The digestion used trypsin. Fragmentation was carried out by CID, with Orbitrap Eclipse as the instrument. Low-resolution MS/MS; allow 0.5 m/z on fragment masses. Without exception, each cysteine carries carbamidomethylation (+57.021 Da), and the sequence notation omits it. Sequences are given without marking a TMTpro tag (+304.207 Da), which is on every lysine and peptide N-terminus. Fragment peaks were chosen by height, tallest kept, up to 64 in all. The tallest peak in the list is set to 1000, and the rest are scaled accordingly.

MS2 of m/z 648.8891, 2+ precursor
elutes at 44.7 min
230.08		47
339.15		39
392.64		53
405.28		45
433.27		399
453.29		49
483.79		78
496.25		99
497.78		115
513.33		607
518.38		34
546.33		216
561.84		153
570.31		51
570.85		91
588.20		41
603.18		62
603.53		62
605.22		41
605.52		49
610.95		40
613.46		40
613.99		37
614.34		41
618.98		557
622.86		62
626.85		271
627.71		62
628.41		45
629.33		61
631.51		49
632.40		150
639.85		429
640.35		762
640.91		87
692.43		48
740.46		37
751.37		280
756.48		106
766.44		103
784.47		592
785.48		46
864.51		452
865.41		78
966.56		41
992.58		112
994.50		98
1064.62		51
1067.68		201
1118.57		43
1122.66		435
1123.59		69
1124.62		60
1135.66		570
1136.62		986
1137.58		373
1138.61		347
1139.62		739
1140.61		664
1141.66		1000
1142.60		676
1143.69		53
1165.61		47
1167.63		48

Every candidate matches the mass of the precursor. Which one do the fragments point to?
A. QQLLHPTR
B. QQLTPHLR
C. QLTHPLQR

Result: C, QLTHPLQR.

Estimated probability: 99%
Peaks accounted for: a1 405.28, b1 433.27, y4-17 496.25, b6(2+) 497.78, y4 513.33, a2 518.38, b2 546.33, b7(2+) 561.84, b3-18 629.33, y5-18 632.40, p-18(2+) 640.35, y6 751.37, a4 756.48, b4-18 766.44, b4 784.47, b4 isotope 785.48, y7 864.51, y7 isotope 865.41, b6 994.50, b7 1122.66, b7 isotope 1123.59